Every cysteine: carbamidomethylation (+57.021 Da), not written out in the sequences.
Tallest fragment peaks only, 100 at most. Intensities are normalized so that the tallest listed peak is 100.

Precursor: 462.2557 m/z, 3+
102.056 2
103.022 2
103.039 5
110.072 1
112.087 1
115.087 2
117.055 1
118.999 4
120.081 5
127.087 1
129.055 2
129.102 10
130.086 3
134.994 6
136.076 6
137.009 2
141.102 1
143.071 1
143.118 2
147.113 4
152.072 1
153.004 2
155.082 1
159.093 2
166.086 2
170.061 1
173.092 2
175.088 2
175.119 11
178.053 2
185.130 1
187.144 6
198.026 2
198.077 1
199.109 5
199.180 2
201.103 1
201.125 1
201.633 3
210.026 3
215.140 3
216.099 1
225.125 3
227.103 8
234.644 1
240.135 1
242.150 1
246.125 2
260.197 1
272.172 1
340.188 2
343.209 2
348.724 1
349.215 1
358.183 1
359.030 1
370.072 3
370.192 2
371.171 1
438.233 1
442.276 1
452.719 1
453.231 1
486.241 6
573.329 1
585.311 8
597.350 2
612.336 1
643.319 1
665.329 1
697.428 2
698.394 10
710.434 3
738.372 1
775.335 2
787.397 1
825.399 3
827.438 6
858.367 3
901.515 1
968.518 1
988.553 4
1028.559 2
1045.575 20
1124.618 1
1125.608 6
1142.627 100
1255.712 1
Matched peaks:
m/z 175.12: y(1)
m/z 201.63: y(3)++
m/z 901.52: y(7)
m/z 988.55: y(8)
m/z 1045.58: y(9)
m/z 1142.63: y(10)
m/z 1255.71: y(11)
m/z 340.19: b(3)
m/z 612.34: b(6)
m/z 643.32: y(5)-NH3
m/z 1124.62: y(10)-H2O
m/z 1125.61: y(10)-NH3
m/z 225.13: b(2)-H2O
m/z 102.06: a(1)
m/z 215.14: a(2)
m/z 127.09: int(PG-CO)
m/z 155.08: int(PG)
m/z 112.09: immonium R-NH3
Leading candidate: [+42.0106]-SLPGSKLEEARR, 99%
Molecular formula: C58H101N19O20
Mass error: -1.3 ppm
Matched intensity: 48%
Cleavages seen: 8 of 11
Protein's organism: Saccharomyces cerevisiae
Neutral mass: 1383.745 Da
Residues whose order the peaks leave open: L7-E9, A10-R11

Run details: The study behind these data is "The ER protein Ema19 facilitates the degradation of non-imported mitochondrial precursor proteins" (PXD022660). Organisms in this study: Chlamydomonas reinhardtii and Saccharomyces cerevisiae. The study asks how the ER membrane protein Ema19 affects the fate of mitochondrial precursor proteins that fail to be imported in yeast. Yeast grown in full glucose medium, glass-bead lysis, GFP-Trap pull-down, on-bead trypsin digest, C18 stage tips; 30 cm C18 column, 90 min gradient, Q Exactive HF, data-dependent top15 HCD. The sample: material: cell lysate; medium: full medium with 2% glucose; extract: GFP-Trap co-immunoprecipitation, on-bead tryptic digest. Proteolysis: trypsin. For these measurements the instrument was Q Exactive HF. Processing: isotope clusters collapsed and converted to charge 1; other peaks left as measured.